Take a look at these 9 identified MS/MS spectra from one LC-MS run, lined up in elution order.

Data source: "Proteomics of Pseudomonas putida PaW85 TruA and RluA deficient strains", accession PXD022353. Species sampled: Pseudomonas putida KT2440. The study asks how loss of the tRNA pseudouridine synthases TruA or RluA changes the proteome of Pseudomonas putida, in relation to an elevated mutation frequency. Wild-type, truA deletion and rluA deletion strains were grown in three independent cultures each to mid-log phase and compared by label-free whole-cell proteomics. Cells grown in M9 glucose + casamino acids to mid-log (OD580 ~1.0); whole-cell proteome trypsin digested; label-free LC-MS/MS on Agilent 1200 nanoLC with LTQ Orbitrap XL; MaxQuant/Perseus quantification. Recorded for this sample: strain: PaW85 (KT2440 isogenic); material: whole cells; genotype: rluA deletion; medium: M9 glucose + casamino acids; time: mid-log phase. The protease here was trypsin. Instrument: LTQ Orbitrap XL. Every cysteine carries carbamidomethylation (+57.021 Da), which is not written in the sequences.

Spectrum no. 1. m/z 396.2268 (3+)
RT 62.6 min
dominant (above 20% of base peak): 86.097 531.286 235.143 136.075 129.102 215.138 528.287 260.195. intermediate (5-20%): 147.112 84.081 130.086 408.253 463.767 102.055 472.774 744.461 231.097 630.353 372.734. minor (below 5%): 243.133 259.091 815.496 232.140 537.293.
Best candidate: LEEAGAKVELK
Chance of being right: 99%
Mods: none
Calculated mass: 1185.6605 Da
Mass error: -1.6 ppm
Explained intensity: 64%
Labelled peaks: immonium K-NH3 84.081, immonium L/I 86.097, immonium E 102.055, y1-H2O 129.102, y1-NH3 130.086, y1 147.112, a2 215.138, internal EE-CO 231.097, b2 243.133, internal EE 259.091, y2 260.195, y7^2 372.734, y8^2 408.253, y9-H2O^2 463.767, y9^2 472.774, y10-H2O^2 528.287, y10^2 537.293, y7 744.461, y8 815.496

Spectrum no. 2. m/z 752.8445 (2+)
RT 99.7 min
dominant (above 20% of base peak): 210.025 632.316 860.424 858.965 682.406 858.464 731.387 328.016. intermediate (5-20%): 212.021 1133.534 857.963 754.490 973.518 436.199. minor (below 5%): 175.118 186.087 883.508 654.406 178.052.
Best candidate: ANGECLEVPVTCR
Chance of being right: 99%
Mods: only the fixed ones
Calculated mass: 1503.6810 Da
Mass error: -4.4 ppm
Explained intensity: 41%
Labelled peaks: y1 175.118, b2 186.087, y3 436.199, y5 632.316, y6 731.387, y7 860.424, y8 973.518, y9 1133.534

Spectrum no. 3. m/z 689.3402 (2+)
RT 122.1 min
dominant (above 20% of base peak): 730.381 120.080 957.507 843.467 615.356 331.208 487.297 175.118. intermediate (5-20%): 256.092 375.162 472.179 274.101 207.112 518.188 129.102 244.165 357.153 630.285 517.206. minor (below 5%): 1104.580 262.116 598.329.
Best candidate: EGSFNLDQGVGVR
Chance of being right: 99%
Mods: none
Calculated mass: 1376.6684 Da
Mass error: -1.9 ppm
Explained intensity: 90%
Labelled peaks: immonium F 120.080, y1 175.118, b3-H2O 256.092, internal FN 262.116, b3 274.101, y3 331.208, y5 487.297, b5-H2O 517.206, b5-NH3 518.188, y6-NH3 598.329, y6 615.356, b6-H2O 630.285, y7 730.381, y8 843.467, y9 957.507, y10 1104.580

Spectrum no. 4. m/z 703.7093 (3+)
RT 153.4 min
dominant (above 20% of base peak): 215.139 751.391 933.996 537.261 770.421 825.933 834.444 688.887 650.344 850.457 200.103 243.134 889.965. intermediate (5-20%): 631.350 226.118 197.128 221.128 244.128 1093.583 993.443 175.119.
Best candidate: ELAQQYGLLDKVTITSSSR
Chance of being right: 99%
Mods: none
Calculated mass: 2108.1113 Da
Mass error: -2.5 ppm
Explained intensity: 91%
Labelled peaks: y1 175.119, internal AQ 200.103, a2 215.139, b2 243.134, internal DK 244.128, y5 537.261, y6 650.344, y13^2 688.887, y7 751.391, y14^2 770.421, y15-NH3^2 825.933, y15^2 834.444, y8 850.457, y16-NH3^2 889.965, y17^2 933.996, y10 1093.583

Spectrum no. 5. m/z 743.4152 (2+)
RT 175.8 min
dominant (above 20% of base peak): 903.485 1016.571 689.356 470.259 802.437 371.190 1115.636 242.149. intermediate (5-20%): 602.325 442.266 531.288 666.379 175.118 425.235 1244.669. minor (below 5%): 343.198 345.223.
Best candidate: AGIEVITISAGELGR
Chance of being right: 99%
Mods: none
Calculated mass: 1484.8199 Da
Mass error: -2.7 ppm
Explained intensity: 99%
Labelled peaks: y1 175.118, b3 242.149, a4 343.198, y3 345.223, b4 371.190, a5 442.266, b5 470.259, y5 531.288, y6 602.325, b7-H2O 666.379, y7 689.356, y8 802.437, y9 903.485, y10 1016.571, y11 1115.636, y12 1244.669

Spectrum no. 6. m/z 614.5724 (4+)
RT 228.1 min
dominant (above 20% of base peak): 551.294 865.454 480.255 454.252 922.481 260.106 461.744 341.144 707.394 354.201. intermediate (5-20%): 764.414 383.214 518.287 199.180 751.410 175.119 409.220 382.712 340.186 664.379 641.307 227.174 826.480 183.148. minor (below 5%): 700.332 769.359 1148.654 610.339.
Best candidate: VCPIETPEGPNIGLINSLAAYAR
Chance of being right: 90%
Mods: only the fixed ones
Calculated mass: 2454.2577 Da
Mass error: +1.1 ppm
Explained intensity: 55%
Labelled peaks: y1 175.119, internal LI-CO 199.180, internal LI 227.174, b2 260.106, internal PIE 340.186, y3 409.220, y4 480.255, y5 551.294, y6 664.379, b6 700.332, y7 751.410, y8 865.454

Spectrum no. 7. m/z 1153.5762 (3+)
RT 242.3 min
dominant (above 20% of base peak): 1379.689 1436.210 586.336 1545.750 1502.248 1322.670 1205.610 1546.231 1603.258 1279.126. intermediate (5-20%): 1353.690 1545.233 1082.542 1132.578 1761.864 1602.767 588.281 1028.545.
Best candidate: AALNSMINSFFVEQQRPDLCVLAMHPGWVK
Chance of being right: 90%
Mods: only the fixed ones
Calculated mass: 3457.7097 Da
Mass error: -0.9 ppm
Explained intensity: 67%
Labelled peaks: y5 586.336, b6 588.281, y18^2 1082.542, y20^2 1205.610, y21^2 1279.126, y22^2 1322.670, y23^2 1379.689, y24^2 1436.210, y26^2 1545.233, y15-NH3 1761.864

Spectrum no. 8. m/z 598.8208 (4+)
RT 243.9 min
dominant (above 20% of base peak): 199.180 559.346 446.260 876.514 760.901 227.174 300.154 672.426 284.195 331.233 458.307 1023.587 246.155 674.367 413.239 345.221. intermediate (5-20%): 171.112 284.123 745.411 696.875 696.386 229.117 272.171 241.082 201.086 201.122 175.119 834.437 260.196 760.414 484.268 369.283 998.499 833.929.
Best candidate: LLGIEAEEQEEKFGFLLDALK
Chance of being right: 99%
Mods: none
Calculated mass: 2391.2573 Da
Mass error: -1.4 ppm
Explained intensity: 79%
Labelled peaks: internal LG 171.112, a2 199.180, internal EA 201.086, internal LD-CO 201.122, b2 227.174, internal LD 229.117, y2 260.196, b3 284.195, internal GIE 300.154, y3 331.233, internal LGIE 413.239, y4 446.260, y5 559.346, y6 672.426, y12-H2O^2 696.386, y12-NH3^2 696.875, y13-H2O^2 760.414, y13-NH3^2 760.901, y14^2 833.929, y14^2 isotope 834.437, y8 876.514, y17^2 998.499, y9 1023.587

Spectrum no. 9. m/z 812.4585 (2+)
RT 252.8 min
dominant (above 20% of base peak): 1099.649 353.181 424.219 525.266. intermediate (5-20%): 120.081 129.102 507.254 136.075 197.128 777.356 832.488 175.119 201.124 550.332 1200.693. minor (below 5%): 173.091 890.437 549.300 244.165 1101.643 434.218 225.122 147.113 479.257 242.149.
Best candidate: [Gln->pyro-Glu]-QLQATPGLAVIMLSAK
Chance of being right: 90%
Mods: cyclisation to pyroglutamate on the N-terminus
Calculated mass: 1622.9066 Da
Mass error: -2.5 ppm
Explained intensity: 84%
Labelled peaks: y1-H2O 129.102, y1 147.113, internal AT 173.091, a2 197.128, y2-NH3 201.124, b2 225.122, internal LQ 242.149, b3 353.181, b4 424.219, b5-H2O 507.254, b5 525.266, y5 549.300, y11^2 550.332, y8 832.488, y11 1099.649, y12 1200.693